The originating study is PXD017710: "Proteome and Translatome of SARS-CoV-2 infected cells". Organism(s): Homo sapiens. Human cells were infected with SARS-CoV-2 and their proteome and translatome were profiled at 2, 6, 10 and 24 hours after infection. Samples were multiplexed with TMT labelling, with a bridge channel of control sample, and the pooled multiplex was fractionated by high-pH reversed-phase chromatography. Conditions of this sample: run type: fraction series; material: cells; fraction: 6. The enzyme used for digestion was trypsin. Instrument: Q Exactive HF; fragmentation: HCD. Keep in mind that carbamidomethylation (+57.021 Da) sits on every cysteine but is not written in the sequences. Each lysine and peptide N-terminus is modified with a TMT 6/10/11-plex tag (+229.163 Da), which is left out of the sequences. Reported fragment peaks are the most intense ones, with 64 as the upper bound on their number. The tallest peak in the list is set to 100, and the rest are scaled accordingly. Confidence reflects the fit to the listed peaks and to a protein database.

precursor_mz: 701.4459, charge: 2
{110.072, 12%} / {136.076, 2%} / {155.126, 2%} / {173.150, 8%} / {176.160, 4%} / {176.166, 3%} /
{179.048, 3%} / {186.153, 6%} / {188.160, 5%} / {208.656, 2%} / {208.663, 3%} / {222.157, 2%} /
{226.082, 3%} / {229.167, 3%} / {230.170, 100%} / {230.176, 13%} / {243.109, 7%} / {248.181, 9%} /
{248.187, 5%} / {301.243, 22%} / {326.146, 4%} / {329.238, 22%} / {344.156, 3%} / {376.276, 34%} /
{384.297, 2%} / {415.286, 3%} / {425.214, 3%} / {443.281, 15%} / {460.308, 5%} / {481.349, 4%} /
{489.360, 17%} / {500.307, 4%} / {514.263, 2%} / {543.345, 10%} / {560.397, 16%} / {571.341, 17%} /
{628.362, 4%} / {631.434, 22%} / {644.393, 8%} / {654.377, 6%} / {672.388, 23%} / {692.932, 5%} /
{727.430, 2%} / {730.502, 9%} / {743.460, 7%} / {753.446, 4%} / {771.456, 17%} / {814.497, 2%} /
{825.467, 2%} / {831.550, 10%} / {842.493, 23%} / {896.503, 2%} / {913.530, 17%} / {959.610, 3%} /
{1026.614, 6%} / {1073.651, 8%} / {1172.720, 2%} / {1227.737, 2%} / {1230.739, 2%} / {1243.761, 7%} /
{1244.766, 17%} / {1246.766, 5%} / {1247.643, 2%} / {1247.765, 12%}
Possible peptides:
1. VNQTVAALK, probability 99%
Molecular formula: C57[13C]8H114N14[15N]2O17; Mass error: +1.1 ppm; Share of listed intensity explained: 73%; Cleavages seen: 8 of 8; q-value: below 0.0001; Protein: Ribonuclease H2 subunit B (RNASEH2B, Q5TBB1); Position in protein: 171-179; Organism: Homo sapiens
Fragment ions: 376.276 y1+ | 489.360 y2+ | 560.397 y3+ | 631.434 y4+ | 730.502 y5+ | 831.550 y6+ | 959.610 y7+ | 1073.651 y8+ | 329.238 b1+ | 443.281 b2+ | 571.341 b3+ | 672.388 b4+ | 771.456 b5+ | 842.493 b6+ | 913.530 b7+ | 1026.614 b8+ | 654.377 b4-H2O+ | 753.446 b5-H2O+ | 825.467 b6-NH3+ | 896.503 b7-NH3+ | 301.243 a1+ | 415.286 a2+ | 543.345 a3+ | 644.393 a4+ | 743.460 a5+ | 814.497 a6+ | 692.932 parent-NH3++ | 243.109 internal NQ | 326.146 internal NQT-H2O | 344.156 internal NQT | 230.170 intact tag